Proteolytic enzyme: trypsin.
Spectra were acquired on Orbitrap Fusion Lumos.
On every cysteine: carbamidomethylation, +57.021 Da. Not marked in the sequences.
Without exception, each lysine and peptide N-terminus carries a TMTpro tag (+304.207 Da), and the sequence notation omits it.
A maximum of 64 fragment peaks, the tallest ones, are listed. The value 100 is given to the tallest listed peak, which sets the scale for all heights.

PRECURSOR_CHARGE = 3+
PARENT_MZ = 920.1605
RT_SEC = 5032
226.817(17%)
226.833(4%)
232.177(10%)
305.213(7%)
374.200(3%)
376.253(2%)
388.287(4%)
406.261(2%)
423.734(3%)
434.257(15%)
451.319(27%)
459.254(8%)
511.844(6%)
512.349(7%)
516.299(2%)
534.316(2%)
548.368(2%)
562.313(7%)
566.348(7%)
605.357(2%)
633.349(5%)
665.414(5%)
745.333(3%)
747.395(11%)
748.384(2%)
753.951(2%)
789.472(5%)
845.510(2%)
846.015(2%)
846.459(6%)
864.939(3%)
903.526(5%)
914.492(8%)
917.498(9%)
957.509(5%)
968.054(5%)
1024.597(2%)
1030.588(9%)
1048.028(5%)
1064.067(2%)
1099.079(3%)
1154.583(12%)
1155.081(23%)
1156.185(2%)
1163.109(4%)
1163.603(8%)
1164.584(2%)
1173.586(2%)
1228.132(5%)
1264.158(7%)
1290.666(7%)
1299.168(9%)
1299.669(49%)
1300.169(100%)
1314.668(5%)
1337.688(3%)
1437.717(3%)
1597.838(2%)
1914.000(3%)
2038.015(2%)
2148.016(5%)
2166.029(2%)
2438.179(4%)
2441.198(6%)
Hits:
  EQANVALMFLTGRDNEVDK [almost certain, 99%]
Chemical formula: C107[13C]14H198N28[15N]4O38S; Calculated mass: 2757.4617 Da; Precursor error: -0.7 ppm; Bonds covered: 12 of 18
Assigned peaks: 305.213 [cleaved tag], 406.261 [a1], 434.257 [b1], 451.319 [y1], 534.316 [a2], 562.313 [b2], 566.348 [y2], 605.357 [a3], 633.349 [b3], 665.414 [y3], 747.395 [b4], 846.459 [b5], 864.939 [y12++], 914.492 [precursor-NH3+++], 917.498 [b6], 1030.588 [b7], 1099.079 [y17++], 1154.583 [b18++], 1155.081 [b18++ M+1], 1163.109 [y18++], 1163.603 [y18++ M+1], 1290.666 [b9-H2O], 1337.688 [y9], 1597.838 [y11]